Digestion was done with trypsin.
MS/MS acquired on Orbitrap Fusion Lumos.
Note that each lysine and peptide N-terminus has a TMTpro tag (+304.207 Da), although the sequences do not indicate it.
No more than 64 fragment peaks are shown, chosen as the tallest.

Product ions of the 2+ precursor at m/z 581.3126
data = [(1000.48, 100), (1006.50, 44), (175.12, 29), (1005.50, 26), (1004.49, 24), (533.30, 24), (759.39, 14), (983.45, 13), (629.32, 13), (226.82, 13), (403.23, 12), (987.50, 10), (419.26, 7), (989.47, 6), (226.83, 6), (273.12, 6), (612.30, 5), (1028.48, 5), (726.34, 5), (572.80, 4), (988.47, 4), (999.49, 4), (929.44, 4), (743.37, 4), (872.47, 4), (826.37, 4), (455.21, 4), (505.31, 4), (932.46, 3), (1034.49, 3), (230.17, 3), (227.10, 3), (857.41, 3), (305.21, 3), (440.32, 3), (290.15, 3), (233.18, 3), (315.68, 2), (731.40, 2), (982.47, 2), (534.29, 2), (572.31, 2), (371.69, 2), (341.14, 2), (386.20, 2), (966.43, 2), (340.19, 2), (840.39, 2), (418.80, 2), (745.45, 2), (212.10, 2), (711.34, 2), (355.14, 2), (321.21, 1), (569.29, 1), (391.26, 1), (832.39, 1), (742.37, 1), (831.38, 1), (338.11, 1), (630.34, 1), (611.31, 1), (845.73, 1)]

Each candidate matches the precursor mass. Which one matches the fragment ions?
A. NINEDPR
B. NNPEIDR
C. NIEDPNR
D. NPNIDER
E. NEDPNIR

B, sequence NNPEIDR. Series b and y, matched ions: 4 for A, 10 for B, 4 for C, 4 for D and 4 for E.

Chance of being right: 0.99
Peak annotations: 175.12: y1 | 533.30: b2 | 759.39: b4 | 629.32: y5 | 403.23: y3 | 987.50: b6 | 419.26: b1 | 273.12: y2-NH3 | 612.30: y5-NH3 | 726.34: y6-NH3 | 572.80: precursor-NH3^2+ | 743.37: y6 | 872.47: b5 | 455.21: internal-PEID | 505.31: a2 | 305.21: tag ion | 290.15: y2 | 731.40: a4 | 572.31: precursor-H2O^2+ | 341.14: internal-NPE | 386.20: y3-NH3 | 340.19: internal-PEI | 391.26: a1 | 742.37: b4-NH3 | 611.31: y5-H2O